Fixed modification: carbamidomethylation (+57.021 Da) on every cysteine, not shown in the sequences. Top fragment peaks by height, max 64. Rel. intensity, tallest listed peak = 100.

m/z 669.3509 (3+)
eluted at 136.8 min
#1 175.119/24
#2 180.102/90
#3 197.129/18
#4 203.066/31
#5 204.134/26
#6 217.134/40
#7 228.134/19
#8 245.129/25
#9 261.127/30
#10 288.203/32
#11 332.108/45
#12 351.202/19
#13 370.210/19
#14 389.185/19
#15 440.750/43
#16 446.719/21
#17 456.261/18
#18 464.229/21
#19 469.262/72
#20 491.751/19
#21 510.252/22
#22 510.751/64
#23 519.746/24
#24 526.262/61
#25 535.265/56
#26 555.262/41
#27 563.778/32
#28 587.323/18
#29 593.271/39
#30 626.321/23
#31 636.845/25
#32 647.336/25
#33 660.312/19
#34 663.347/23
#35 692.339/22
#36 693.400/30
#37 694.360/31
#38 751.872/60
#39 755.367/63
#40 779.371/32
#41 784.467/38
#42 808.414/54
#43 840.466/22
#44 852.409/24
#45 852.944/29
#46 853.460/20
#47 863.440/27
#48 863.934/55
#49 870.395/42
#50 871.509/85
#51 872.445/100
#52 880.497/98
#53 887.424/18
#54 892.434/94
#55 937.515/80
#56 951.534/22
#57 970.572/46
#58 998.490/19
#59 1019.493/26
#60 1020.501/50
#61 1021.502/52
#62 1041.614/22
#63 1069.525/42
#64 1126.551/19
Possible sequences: unidentified
Precursor neutral mass: 2005.031 Da

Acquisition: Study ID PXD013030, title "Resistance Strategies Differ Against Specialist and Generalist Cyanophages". The sample: organism: Synechococcus; treatment: cyanophage infection. Digestion of the proteins employed trypsin. Setup: Q Exactive, HCD.